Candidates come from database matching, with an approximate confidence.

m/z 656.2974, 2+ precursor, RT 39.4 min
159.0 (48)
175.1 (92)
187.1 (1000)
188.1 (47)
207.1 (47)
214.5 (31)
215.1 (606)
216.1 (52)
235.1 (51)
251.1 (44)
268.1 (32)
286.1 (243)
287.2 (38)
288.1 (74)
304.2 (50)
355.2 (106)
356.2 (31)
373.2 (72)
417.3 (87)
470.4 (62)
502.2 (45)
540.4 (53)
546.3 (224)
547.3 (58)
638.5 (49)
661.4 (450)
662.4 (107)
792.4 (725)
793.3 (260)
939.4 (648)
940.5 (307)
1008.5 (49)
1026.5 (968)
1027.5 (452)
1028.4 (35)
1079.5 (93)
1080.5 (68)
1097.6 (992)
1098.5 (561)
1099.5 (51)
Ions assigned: 175.1 [y1], 304.2 [y2], 417.3 [y3], 546.3 [y4], 661.4 [y5], 792.4 [y6], 939.4 [y7], 470.4 [y7++], 1026.5 [y8], 1097.6 [y9], 215.1 [b2], 286.1 [b3], 373.2 [b4], 1079.5 [y9-H2O], 540.4 [y9-H2O++], 268.1 [b3-H2O], 355.2 [b4-H2O], 502.2 [b5-H2O], 187.1 [a2], 356.2 [b4-H2O 13C], 547.3 [y4 13C], 662.4 [y5 13C], 793.3 [y6 13C], 940.5 [y7 13C], 1027.5 [y8 13C], 1098.5 [y9 13C]
Best match: DVASFMDELER
Probability: 99%
Mods: none
Chemical formula: C55H86N14O21S
Theoretical neutral mass: 1310.5813 Da
Error: -0.8 ppm
Share of listed intensity explained: 92%
Bonds covered: 9 of 10
Measured neutral mass: 1310.580 Da
Residues the ladder does not order: D1-V2

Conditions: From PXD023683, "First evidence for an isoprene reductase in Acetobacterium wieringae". Experimental condition: organism: enrichment culture (Acetobacterium wieringae and Comamonas sp.); material: cells; medium: H2/bicarbonate minimal medium; treatment: no isoprene; time: 10 days. Peptides were generated by digestion with trypsin. Spectra were recorded on Orbitrap Fusion Lumos using HCD fragmentation. Fragment masses are of low resolution, good to about 0.5 m/z.